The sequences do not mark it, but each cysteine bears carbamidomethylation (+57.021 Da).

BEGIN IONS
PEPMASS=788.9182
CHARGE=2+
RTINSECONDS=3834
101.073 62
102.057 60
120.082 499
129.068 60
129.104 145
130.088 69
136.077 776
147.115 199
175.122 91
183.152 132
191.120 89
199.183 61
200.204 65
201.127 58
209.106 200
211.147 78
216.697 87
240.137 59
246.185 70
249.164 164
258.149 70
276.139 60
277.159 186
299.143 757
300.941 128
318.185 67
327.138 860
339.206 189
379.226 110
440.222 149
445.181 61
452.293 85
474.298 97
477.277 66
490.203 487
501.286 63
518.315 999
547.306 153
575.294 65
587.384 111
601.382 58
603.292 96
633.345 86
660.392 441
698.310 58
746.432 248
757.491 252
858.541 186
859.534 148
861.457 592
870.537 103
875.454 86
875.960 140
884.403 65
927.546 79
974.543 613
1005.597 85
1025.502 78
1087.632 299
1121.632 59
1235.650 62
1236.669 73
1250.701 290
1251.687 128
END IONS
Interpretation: YYYLIDLDPVFR - very high
Molecular formula: C78H109N15O20 | Theoretical neutral mass: 1575.7973 Da | Mass error: +15.5 ppm | Backbone bonds with an ion: 8 of 11 | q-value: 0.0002 | Stretches of unproven order: P9-F11
Labelled peaks: 175.122 (y1), 518.315 (y4), 633.345 (y5), 746.432 (y6), 861.457 (y7), 974.543 (y8), 1087.632 (y9), 1250.701 (y10), 327.138 (b2), 490.203 (b3), 603.292 (b4), 501.286 (y4-NH3), 299.143 (a2), 575.294 (a4), 249.164 (int YL-CO), 277.159 (int YL), 440.222 (int YYL), 120.082 (immonium F), 136.077 (immonium Y)

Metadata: The sample: material: bacterial cells; medium: meat simulation medium; time: exponential growth phase. Protease for the digest: trypsin. The measurements used Q Exactive HF-X as the mass spectrometer and HCD for fragmentation.